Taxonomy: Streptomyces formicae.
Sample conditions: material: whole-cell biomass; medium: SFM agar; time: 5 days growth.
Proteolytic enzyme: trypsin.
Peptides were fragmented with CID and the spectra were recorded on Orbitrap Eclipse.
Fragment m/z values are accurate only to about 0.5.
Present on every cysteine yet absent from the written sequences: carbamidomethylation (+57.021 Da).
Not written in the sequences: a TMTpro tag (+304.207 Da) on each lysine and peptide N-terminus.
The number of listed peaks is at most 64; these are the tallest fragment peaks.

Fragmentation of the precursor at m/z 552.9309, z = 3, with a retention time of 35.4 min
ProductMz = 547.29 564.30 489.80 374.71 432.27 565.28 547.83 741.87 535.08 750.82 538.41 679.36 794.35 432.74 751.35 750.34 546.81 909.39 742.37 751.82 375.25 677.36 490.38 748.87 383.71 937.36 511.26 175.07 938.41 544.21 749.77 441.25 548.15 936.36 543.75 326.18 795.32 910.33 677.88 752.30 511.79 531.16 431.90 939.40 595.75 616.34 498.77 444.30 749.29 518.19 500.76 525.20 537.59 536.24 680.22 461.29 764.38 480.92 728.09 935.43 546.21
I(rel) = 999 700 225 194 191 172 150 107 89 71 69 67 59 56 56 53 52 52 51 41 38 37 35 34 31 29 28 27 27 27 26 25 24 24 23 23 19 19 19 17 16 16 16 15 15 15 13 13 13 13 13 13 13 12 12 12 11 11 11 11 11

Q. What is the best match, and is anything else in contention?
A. RTADDDDPYER (confidence 0.99)

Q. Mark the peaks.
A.
y1+ 175.07
b4++ 374.71
b5++ 432.27
b6++ 489.80
b7-H2O++ 538.41
y4+ 564.30
y4+ isotope 565.28
b9++ 677.36
y5+ 679.36
y5+ isotope 680.22
b10++ 741.87
y6+ 794.35
y6+ isotope 795.32
y7+ 909.39
y7+ isotope 910.33

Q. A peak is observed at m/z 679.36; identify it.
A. m/z: 679.36 | Ion: y5+ | Description: the last 5 residues (DPYER), charge 1+

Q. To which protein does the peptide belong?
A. Small ribosomal subunit biogenesis GTPase RsgA (rsgA, A0A291QFY2), residues 104 to 114.

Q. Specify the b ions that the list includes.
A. b4, b5, b6, b9 and b10.